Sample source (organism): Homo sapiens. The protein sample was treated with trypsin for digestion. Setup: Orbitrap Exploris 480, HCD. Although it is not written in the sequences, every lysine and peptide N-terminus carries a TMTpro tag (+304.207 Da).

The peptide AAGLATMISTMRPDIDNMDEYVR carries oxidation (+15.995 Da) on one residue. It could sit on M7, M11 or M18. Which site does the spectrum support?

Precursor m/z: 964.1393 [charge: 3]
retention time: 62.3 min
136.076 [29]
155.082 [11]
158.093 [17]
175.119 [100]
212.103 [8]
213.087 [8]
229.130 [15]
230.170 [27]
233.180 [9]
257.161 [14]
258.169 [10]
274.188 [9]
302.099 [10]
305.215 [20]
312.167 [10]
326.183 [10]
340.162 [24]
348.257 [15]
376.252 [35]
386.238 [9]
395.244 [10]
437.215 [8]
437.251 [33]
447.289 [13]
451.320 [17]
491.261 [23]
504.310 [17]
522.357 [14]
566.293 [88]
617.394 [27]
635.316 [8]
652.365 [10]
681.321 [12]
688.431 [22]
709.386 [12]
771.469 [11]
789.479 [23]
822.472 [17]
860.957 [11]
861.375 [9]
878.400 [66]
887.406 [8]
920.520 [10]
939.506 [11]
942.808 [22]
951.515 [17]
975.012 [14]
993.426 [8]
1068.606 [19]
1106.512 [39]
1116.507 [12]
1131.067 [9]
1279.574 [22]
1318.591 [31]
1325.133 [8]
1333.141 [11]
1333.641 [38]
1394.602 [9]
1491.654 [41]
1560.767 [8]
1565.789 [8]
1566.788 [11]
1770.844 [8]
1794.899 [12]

Site: M18. Peptide: AAGLATMISTMRPDIDNM[+15.9949]DEYVR. With the modification on M18 there is a fit to b14++ at 860.957 and b16++ at 975.012; with it on M11 there is not. Agreement with b14++ at 860.957, b7 at 920.520 and b16++ at 975.012 is found for M18 but not for M7.

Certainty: 99%
Explained peaks: 136.076 -> immonium Y | 158.093 -> y1-NH3 | 175.119 -> y1 | 213.087 -> internal PD | 257.161 -> y2-NH3 | 274.188 -> y2 | 305.215 -> tag ion | 348.257 -> a1 | 376.252 -> b1 | 437.251 -> y3 | 447.289 -> b2 | 504.310 -> b3 | 566.293 -> y4 | 617.394 -> b4 | 681.321 -> y5 | 688.431 -> b5 | 771.469 -> b6-H2O | 789.479 -> b6 | 860.957 -> b14++ | 878.400 -> y7-CH4SO | 920.520 -> b7 | 942.808 -> precursor-CH4SO+++ | 975.012 -> b16++ | 993.426 -> y8-CH4SO | 1106.512 -> y9-CH4SO | 1318.591 -> y11-CH4SO